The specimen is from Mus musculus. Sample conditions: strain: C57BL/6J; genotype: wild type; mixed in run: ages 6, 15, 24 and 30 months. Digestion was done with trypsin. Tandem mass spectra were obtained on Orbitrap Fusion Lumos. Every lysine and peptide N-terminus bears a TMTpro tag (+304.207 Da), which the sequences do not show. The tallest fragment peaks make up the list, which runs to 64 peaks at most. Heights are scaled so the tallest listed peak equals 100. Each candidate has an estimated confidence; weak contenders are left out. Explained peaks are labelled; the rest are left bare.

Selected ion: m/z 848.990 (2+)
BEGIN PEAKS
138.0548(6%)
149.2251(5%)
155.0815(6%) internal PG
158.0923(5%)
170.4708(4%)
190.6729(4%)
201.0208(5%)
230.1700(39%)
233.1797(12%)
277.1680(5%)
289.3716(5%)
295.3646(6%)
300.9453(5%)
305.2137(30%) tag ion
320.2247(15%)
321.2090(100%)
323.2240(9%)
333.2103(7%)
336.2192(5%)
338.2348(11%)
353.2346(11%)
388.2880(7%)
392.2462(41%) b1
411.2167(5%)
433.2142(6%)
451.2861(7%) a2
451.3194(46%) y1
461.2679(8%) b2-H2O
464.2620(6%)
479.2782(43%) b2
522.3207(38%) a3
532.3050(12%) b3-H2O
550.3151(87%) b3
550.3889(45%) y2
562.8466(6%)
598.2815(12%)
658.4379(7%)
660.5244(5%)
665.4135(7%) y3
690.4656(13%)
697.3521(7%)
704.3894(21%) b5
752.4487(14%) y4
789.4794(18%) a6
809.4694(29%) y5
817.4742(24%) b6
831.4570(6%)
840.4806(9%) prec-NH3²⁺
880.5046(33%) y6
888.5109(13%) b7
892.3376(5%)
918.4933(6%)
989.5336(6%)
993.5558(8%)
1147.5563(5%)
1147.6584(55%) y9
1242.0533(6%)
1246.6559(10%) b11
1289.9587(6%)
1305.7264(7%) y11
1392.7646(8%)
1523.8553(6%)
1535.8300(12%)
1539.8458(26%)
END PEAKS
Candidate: SSAPGIAGSDVK
Chance of being right: 0.99
Other candidates: none close
Mods: only the fixed ones
Elemental formula: C61[13C]14H127N15[15N]4O24
Share of listed intensity explained: 58%
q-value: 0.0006
Source protein: Ribosome-releasing factor 2, mitochondrial (Gfm2, Q8R2Q4)
Residues: 46-57
Organism: Mus musculus
Neutral mass: 1695.965 Da
Cleavage: one end was not made by the enzyme